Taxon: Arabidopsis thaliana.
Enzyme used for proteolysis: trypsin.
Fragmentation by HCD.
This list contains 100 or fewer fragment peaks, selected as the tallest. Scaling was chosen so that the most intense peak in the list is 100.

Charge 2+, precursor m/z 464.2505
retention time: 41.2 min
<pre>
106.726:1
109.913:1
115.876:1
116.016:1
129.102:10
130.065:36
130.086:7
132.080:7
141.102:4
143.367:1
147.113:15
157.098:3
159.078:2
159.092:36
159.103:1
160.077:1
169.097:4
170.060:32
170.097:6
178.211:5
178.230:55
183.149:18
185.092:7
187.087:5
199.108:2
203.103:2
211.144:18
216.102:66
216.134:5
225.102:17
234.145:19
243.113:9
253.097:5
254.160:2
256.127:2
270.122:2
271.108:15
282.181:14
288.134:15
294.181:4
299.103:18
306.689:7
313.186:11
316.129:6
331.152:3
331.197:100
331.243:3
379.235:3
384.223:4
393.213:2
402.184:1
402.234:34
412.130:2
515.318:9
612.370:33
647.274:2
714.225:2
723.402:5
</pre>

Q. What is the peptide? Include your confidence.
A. WEPLAPSK (very high, 99%)

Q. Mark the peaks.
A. [(147.113, "y1 +K"), (234.145, "y2 +S"), (331.197, "y3 +P"), (402.234, "y4 +A"), (515.318, "y5 +L"), (612.370, "y6 +P"), (306.689, "y6(2+)"), (316.129, "b2 +WE"), (129.102, "y1-18"), (130.086, "y1-17"), (216.134, "y2-18"), (313.186, "y3-18"), (384.223, "y4-18"), (723.402, "y7-18"), (288.134, "a2"), (141.102, "int(AP-28)"), (157.098, "int(PS-28)"), (169.097, "int(AP)"), (183.149, "int(PL-28)"), (185.092, "int(PS)"), (211.144, "int(PL)"), (256.127, "int(APS)"), (282.181, "int(PLA)"), (379.235, "int(PLAP)"), (159.092, "immonium W")]

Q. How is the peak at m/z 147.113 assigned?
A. That peak, m/z 147.113, is y1: the last residue (K), charge 1+.

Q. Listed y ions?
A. y1, y2, y3, y4, y5 and y6.

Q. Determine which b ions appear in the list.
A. b2.

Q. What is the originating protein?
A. Calcineurin-binding protein 1 (CABIN1, F4JV59), residues 16 to 23; number of other genes with the same peptide: 3.